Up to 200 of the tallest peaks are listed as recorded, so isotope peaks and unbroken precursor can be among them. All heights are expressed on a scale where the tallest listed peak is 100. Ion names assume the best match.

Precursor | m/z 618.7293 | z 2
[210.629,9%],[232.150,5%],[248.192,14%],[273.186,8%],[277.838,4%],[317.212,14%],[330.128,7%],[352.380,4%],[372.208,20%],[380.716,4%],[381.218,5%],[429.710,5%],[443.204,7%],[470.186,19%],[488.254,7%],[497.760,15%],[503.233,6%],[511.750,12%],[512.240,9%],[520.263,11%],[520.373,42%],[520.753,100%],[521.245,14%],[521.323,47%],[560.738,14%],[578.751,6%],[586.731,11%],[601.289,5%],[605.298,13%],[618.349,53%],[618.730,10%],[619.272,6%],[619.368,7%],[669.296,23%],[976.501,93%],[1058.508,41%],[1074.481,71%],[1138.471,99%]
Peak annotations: 443.204 y3 +R[Label:13C(6)]M[Oxidation]D; 669.296 y5 +PE; 330.128 b2 +R[Label:13C(6)]S[Phospho]; 605.298 y5-CH4SO; 232.150 b2-H3PO4; 470.186 b4-H3PO4; 429.710 b7-H3PO4 2+; 586.731 precursor-CH4SO 2+; 618.730 precursor 2+
Candidate: R[Label:13C(6)]S[Phospho]AS[Phospho]PER[Label:13C(6)]M[Oxidation]D (confidence 0.85) / something unlisted (confidence 0.15)
PTMs: a heavy SILAC label on R1, phosphorylation on S2, phosphorylation on S4, a heavy SILAC label on R7 and oxidation on M8; Molecular formula: C28[13C]12H71N15O23P2S; Error: -0.4 ppm; Matched intensity: 12%; Measured neutral mass: 1235.444 Da; Residues whose order the peaks leave open: R1-S2, A3-S4, P5-E6, R7-D9

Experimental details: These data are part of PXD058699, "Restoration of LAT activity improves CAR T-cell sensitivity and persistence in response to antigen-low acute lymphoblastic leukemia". Organism of origin: Homo sapiens. Protease: trypsin. The instrument used was Q Exactive HF-X. Multiply charged fragments may be listed at their singly charged m/z, since the data were charge-deconvoluted.